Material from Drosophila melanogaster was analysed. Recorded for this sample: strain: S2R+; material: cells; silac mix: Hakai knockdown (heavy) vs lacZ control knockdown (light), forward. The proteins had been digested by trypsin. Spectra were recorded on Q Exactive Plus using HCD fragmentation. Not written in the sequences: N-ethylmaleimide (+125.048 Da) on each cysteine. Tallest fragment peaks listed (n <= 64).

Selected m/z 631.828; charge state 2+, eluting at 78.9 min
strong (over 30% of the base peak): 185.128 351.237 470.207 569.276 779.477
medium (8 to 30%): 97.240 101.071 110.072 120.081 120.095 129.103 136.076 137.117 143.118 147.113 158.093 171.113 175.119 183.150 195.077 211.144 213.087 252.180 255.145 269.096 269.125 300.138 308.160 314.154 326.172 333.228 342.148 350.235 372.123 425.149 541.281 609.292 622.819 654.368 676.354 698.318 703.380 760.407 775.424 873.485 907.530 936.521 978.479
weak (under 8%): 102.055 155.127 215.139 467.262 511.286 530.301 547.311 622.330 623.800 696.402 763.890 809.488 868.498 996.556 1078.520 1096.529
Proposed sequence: CLQVEVDR(+10.01)R(+10.01)
Chance of being right: 0.99
Monoisotopic mass: 1261.6352 Da | Matched intensity: 33% | Taxon: Drosophila melanogaster | Residues whose order the peaks leave open: C1-L2, V6-D7
Explained peaks:
351.237  y2
470.207  b3
185.128  y1
569.276  b4
698.318  b5
342.148  b2
333.228  y2-H2O
101.071  immonium Q
622.819  p-H2O^2
314.154  a2
541.281  a4
1078.520  b8
102.055  immonium E